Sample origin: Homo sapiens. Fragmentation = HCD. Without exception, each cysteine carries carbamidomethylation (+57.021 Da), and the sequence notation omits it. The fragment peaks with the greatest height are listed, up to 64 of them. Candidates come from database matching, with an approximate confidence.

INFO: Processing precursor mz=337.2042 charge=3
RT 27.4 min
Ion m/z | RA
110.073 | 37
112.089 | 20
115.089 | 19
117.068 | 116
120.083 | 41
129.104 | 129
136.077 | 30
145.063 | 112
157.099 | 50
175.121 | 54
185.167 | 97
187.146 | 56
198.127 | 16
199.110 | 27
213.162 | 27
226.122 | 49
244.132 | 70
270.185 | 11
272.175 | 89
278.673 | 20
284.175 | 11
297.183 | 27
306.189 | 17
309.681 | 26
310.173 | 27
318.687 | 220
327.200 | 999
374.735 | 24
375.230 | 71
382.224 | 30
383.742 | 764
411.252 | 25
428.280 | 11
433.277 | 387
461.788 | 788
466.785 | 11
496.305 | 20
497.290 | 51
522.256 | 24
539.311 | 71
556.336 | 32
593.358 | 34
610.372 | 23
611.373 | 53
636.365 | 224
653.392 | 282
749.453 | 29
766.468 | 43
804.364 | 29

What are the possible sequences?
SGVLPQRPR (confident)

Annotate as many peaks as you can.
imm(R-NH3) 112.09; a2 117.07; int(GV-CO) 129.10; b2 145.06; int(GV) 157.10; y1 175.12; int(VL-CO) 185.17; int(VL) 213.16; b3-H2O 226.12; b3 244.13; int(GVL) 270.19; y2 272.18; y4²⁺ 278.67; y5-NH3²⁺ 318.69; y5²⁺ 327.20; y6-NH3²⁺ 375.23; int(PQR) 382.22; y6²⁺ 383.74; y3-NH3 411.25; y3 428.28; y7²⁺ 433.28; y8²⁺ 461.79; y4-NH3 539.31; y4 556.34; y5-NH3 636.37; y5 653.39; y6-NH3 749.45

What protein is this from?
Testis-specific protein 10-interacting protein (TSGA10IP, Q3SY00), residues 231 to 239.

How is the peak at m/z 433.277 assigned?
m/z 433.277 is identified as y7²⁺, representing the last 7 residues (VLPQRPR), charge 2+.

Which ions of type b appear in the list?
b2 and b3.

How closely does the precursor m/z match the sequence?
Calculation gives m/z 337.2016, hence an error of +7.8 ppm.